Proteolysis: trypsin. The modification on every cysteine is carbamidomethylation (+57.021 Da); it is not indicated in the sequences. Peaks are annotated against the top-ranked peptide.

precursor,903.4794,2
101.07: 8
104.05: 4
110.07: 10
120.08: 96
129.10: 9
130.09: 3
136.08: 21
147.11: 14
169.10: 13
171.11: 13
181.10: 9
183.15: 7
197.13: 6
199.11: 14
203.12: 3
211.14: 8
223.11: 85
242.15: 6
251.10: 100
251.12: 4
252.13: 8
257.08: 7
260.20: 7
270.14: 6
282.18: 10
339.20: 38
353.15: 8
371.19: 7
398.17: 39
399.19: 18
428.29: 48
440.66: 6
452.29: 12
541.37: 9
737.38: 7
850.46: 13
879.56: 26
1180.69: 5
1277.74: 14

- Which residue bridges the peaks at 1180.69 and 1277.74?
  The distance between the peaks is 97.05, which fits the residue mass of proline (P), 97.05.

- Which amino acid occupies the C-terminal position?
  Lysine, written K.

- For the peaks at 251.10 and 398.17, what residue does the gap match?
  Difference 147.07, in line with phenylalanine (F) (residue mass 147.07).

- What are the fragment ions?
  101.07 (imm. Q), 104.05 (imm. M), 120.08 (imm. F), 129.10 (y1-H2O), 130.09 (y1-NH3), 136.08 (imm. Y), 147.11 (y1), 169.10 (PA internal), 171.11 (PT-CO internal), 181.10 (PT-H2O internal), 183.15 (PL-CO internal), 199.11 (PT internal), 211.14 (PL internal), 223.11 (a2), 242.15 (LQ internal), 251.10 (b2), 252.13 (PTA-H2O internal), 260.20 (y2), 270.14 (PTA internal), 282.18 (LPA internal), 339.20 (PLQ internal), 398.17 (b3), 399.19 (PTAE internal), 428.29 (y4), 452.29 (PLQL internal), 541.37 (y5), 879.56 (y8), 1180.69 (y11), 1277.74 (y12)

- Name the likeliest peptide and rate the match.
  SYFMPTAEPLQLPAIK, 99%

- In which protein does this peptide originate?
  Vitamin D-binding protein (Gc, P04276), residues 312 to 327.

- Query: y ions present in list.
  y1, y2, y4, y5, y8, y11 and y12.